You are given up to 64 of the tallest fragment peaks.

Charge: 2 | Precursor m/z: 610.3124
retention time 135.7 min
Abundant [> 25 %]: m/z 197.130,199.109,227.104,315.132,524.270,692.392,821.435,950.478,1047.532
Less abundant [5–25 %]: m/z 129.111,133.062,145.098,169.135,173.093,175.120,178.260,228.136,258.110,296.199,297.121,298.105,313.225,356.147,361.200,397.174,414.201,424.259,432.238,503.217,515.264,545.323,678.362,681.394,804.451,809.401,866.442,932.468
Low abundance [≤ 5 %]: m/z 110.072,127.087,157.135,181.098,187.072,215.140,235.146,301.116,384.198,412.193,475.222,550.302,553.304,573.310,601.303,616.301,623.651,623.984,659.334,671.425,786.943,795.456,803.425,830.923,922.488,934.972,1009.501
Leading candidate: ATPEEFLAWR
Match probability: 0.99
Mods: none | Error: +5.7 ppm | Explained intensity: 63% | From protein: rRNA methylase protein, TrmH family (spoU, Q2KD71) | Residues: 191-200 | Species: Rhizobium etli | Precursor neutral mass: 1218.610 Da | Stretches of unproven order: A1-T2
Assignments: 145.098 a2; 173.093 b2; 175.120 y1; 181.098 TP-H2O internal; 199.109 TP internal; 227.104 PE internal; 356.147 PEE internal; 361.200 y2; 432.238 y3; 503.217 PEEF internal; 515.264 y8-H2O++; 524.270 y8++; 545.323 y4; 601.303 prec-H2O++; 616.301 PEEFL internal; 692.392 y5; 803.425 y6-H2O; 821.435 y6; 932.468 y7-H2O; 950.478 y7; 1047.532 y8

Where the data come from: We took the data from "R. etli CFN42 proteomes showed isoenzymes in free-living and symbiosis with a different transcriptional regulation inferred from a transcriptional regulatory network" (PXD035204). The biological source of the sample is Rhizobium etli CFN 42. Sample conditions: strain: CFN42; material: bacteroids from root nodules; setting: symbiosis with Phaseolus vulgaris; time: 18 days post-inoculation. Enzymatic digestion was performed using trypsin. MS instrument: LTQ | fragmentation: HCD.